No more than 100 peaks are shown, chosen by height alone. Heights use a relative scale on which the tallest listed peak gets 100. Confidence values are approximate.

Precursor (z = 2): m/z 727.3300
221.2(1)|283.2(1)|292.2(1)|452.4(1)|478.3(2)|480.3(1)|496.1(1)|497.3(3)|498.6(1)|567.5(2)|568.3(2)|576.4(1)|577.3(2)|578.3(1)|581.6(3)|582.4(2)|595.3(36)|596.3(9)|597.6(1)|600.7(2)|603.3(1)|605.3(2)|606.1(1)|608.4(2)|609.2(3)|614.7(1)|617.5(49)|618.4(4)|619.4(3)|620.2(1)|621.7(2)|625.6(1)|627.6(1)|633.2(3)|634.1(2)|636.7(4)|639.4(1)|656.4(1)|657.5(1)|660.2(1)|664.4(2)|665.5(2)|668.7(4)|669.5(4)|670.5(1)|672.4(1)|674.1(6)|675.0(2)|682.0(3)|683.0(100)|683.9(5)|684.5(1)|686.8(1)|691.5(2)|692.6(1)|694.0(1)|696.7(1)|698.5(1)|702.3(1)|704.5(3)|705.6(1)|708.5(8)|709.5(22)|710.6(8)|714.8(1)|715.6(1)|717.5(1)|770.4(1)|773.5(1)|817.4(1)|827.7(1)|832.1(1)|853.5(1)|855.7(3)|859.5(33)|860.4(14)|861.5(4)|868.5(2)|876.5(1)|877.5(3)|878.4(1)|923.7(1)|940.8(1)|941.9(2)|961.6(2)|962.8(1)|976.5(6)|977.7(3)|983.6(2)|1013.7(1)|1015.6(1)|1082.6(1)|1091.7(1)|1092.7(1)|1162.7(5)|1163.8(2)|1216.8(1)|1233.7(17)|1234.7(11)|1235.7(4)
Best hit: DWHGVPGQVDAAMA (firm)
Mods: none | Theoretical neutral mass: 1452.6456 Da | Protein match: Vitronectin (VTN, P04004) | Location: 338-351 | Observed mass: 1452.645 Da | Specificity: one end was not made by the enzyme | Order not fixed by the main ion series: D1-V5, P6-Q8, D10-A11
Annotated peaks: 567.5 a5 | 595.3 b5 | 596.3 b5 M+1 | 617.5 b12++ | 683.0 b13++ | 859.5 y9 | 877.5 b8 | 878.4 b8 M+1 | 976.5 b9 | 977.7 b9 M+1 | 1162.7 b11 | 1163.8 b11 M+1 | 1233.7 b12 | 1234.7 b12 M+1

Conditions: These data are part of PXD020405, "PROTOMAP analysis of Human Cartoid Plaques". Origin (species): Homo sapiens. The study compares the proteome of ruptured (ulcerated) regions of human carotid atherosclerotic plaques with stable plaque tissue from the same specimens, using the PROTOMAP approach. The digesting enzyme was trypsin. Dissociation method: CID. Fragments were measured at unit resolution, so match them within 0.5 m/z.